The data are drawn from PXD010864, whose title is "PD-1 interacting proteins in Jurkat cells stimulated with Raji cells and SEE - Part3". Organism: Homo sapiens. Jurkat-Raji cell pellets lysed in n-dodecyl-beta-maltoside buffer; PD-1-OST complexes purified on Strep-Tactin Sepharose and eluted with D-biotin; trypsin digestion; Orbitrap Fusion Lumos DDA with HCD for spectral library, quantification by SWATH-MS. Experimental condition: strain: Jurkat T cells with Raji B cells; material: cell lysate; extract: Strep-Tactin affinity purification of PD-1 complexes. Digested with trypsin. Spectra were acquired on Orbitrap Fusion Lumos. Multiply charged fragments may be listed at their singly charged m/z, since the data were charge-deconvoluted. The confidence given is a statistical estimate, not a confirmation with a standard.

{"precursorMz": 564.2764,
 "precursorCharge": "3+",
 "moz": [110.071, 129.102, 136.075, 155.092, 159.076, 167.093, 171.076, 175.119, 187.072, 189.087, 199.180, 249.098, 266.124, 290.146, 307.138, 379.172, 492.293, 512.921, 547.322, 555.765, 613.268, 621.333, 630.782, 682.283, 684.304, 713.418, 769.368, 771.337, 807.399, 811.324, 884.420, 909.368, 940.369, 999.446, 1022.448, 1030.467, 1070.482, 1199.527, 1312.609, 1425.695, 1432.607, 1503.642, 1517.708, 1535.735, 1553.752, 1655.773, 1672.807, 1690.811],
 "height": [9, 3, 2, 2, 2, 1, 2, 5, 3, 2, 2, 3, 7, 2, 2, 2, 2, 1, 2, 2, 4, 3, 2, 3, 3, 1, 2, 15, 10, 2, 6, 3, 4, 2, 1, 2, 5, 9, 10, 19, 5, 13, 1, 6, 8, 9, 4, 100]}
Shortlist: {"HQLLEADISAH(+57.02)EDR": 0.65, "HQLLEADISAHE(+57.02)DR": 0.05, "something unlisted": 0.30}
The peaks do not settle the modification site.
Fragment ions, assuming the first: {"175.119": "y1 +R", "290.146": "y2 +D", "613.268": "y4 +H(+57.02)E", "307.138": "y4++", "684.304": "y5 +A", "771.337": "y6 +S", "884.420": "y7 +I", "999.446": "y8 +D", "1070.482": "y9 +A", "1199.527": "y10 +E", "1312.609": "y11 +L", "1425.695": "y12 +L", "1553.752": "y13 +Q", "266.124": "b2 +HQ", "492.293": "b4 +LL", "621.333": "b5 +E", "807.399": "b7 +AD", "1535.735": "y13-H2O", "249.098": "b2-NH3", "1690.811": "p", "159.076": "int(SA)", "187.072": "int(AD)", "110.071": "immonium H"}